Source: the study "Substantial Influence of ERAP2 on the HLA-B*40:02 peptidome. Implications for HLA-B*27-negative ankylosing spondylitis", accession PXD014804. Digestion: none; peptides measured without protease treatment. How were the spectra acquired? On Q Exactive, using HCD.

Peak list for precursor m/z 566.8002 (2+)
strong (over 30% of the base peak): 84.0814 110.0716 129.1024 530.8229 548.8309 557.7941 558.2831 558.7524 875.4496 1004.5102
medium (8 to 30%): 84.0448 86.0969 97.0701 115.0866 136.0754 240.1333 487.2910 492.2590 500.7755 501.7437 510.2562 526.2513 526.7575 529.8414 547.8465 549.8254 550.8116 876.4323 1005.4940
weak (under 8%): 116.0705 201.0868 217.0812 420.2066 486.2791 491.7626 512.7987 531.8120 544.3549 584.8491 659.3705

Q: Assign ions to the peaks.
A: {"84.0448": "E-18 immonium", "84.0814": "K-17 immonium", "86.0969": "L/I immonium", "240.1333": "b2-18", "544.3549": "y4", "557.7941": "parent-18^2+", "558.2831": "parent-17^2+", "659.3705": "y5", "875.4496": "y7", "1004.5102": "y8"}

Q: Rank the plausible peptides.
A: KESEDQKRL
Confidence: 0.98

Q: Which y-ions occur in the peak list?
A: y4, y5, y7 and y8.

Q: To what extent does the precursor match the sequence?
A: Calculation gives m/z 566.8015, hence an error of -2.3 ppm.